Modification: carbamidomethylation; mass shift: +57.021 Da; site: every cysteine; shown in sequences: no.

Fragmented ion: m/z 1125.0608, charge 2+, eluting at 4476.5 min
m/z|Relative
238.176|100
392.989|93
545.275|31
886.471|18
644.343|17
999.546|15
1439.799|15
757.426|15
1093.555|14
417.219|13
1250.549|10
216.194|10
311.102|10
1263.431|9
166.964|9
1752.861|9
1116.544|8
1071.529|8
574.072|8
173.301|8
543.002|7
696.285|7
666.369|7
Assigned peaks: 417.22 -> y3 +NQR | 545.28 -> y4 +Q | 644.34 -> y5 +V | 757.43 -> y6 +I | 886.47 -> y7 +E | 999.55 -> y8 +L | 1439.80 -> y12 | 311.10 -> b2 +YM(ox) | 1116.54 -> precursor-NH3^2
Top candidate: YM(ox)SVNQAAQQLLEIVQNQR [90%]
Modifications: oxidation on M2 | Molecular formula: C95H157N29O32S | Theoretical neutral mass: 2248.1270 Da | Precursor mass error: -8.9 ppm | Share of listed intensity explained: 32% | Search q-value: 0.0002 | Order taken from the database: Y1-M2, S3-A7, A8-L11, N17-R19

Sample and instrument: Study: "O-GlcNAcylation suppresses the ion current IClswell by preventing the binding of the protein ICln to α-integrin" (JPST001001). Species sampled: Homo sapiens. The protein sample was treated with trypsin for digestion. Acquisition was done on Q Exactive.